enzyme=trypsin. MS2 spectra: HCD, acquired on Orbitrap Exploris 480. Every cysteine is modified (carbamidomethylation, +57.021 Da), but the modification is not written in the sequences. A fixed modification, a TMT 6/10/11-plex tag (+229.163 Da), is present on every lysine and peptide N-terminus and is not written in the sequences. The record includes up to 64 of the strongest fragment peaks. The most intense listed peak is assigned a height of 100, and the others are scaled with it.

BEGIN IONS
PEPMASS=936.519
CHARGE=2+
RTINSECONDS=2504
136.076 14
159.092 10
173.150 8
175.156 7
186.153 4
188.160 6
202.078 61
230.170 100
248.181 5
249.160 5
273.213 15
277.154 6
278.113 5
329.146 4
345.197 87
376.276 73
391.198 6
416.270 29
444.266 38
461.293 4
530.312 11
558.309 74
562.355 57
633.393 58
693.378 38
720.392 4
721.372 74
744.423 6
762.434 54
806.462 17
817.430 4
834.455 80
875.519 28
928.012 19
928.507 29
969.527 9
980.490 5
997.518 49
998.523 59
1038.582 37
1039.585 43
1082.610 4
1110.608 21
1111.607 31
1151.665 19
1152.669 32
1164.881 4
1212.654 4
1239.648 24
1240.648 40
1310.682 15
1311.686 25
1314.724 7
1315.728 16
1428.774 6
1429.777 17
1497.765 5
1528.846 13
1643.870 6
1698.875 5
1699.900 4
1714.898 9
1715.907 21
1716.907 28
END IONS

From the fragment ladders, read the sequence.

Precursor: m/z 936.519; charge: 2+; neutral mass: 1871.023 Da.

y ions, from the C-terminus, starting at water plus a proton (19.018):
y1 376.276: +357.258 = K(+229.16)
y2 562.355: +186.079 = W
y3 633.393: +71.038 = A
y4 762.434: +129.041 = E
y5 875.519: +113.085 = L/I
y6 1038.582: +163.063 = Y
y7 1151.665: +113.083 = L/I
y8 1314.724: +163.059 = Y
y9 1428.774: +114.050 = N
Step from the last y ion to MH+: 443.26 = perhaps D + V, after taking off the terminal +229.16 (order unknown)

b series | from N-terminus | start H+ (1.007):
b1 345.197: +344.190 = D with the terminal +229.16
b2 444.266: +99.069 = V
b3 558.309: +114.043 = N
b4 721.372: +163.063 = Y
b5 834.455: +113.083 = L/I
b6 997.518: +163.063 = Y
b7 1110.608: +113.090 = L/I
b8 1239.648: +129.040 = E
b9 1310.682: +71.034 = A
MH+ - H2O - last b ion: 543.34 = perhaps K(+229.16) + W (order unknown)

The peptide that matches is DVNYLYIEAWK, with a calculated mass of 1871.023 Da. The mass differences alone cannot distinguish L from I.

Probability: 99%
Peak identities: 136.08 (immonium Y) | 159.09 (immonium W) | 230.17 (tag ion) | 249.16 (YL-CO internal) | 277.15 (YL internal) | 278.11 (NY internal) | 345.20 (b1) | 376.28 (y1) | 391.20 (NYL internal) | 416.27 (a2) | 444.27 (b2) | 530.31 (a3) | 558.31 (b3) | 562.36 (y2) | 633.39 (y3) | 693.38 (a4) | 721.37 (b4) | 744.42 (y4-H2O) | 762.43 (y4) | 806.46 (a5) | 817.43 (b5-NH3) | 834.46 (b5) | 875.52 (y5) | 928.01 (prec-NH3 2+) | 928.51 (prec-NH3 2+ isotope) | 969.53 (a6) | 980.49 (b6-NH3) | 997.52 (b6) | 998.52 (b6 isotope) | 1038.58 (y6) | 1039.59 (y6 isotope) | 1082.61 (a7) | 1110.61 (b7) | 1151.67 (y7) | 1239.65 (b8) | 1310.68 (b9) | 1314.72 (y8) | 1428.77 (y9)